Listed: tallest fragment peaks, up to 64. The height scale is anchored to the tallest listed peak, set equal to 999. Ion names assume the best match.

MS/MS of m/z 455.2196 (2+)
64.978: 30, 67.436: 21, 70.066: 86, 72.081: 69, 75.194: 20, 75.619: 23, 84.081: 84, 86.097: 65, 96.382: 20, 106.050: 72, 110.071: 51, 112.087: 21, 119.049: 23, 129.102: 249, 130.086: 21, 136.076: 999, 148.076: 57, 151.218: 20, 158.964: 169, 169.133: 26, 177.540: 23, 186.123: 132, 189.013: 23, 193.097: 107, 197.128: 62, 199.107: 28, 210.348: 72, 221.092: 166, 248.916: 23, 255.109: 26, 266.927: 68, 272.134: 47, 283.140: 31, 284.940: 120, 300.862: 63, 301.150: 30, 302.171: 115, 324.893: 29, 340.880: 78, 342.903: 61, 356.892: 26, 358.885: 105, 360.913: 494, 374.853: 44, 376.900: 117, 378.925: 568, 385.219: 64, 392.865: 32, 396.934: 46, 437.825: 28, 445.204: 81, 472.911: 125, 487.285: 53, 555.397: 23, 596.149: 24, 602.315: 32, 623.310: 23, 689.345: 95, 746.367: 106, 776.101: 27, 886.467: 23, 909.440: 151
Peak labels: y1 +S at 106.050, y3 +PV at 302.171, y5 +GK at 487.285, y6 +D at 602.315, y7 +S at 689.345, y8 +G at 746.367, b2 +YG at 221.092, a2 at 193.097, int. DGK at 301.150, immonium P at 70.066, immonium V at 72.081, immonium K-NH3 at 84.081, immonium Y at 136.076
Likeliest peptide: YGSDGKPVS
Conf.: 0.99
Lower-ranked matches: none in contention
Mods: none
Elemental formula: C39H60N10O15
Monoisotopic mass: 908.4240 Da
Error: +0.8 ppm
Share of listed intensity explained: 35%
Cleavages seen: 6 of 8
Protein: Uncharacterized protein (NVIE_018270, A0A060HSE2)
Protein's organism: Nitrososphaera viennensis
Observed mass: 908.425 Da
Order not fixed by the main ion series: G5-K6, P7-V8

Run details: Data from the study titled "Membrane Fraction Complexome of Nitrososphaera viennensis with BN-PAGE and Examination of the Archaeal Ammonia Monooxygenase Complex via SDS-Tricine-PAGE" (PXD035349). The analysed material came from Nitrososphaera viennensis EN76. Protein digestion was performed with trypsin. MS used: Q Exactive HF. Note that fragments of known charge are reported as if singly charged.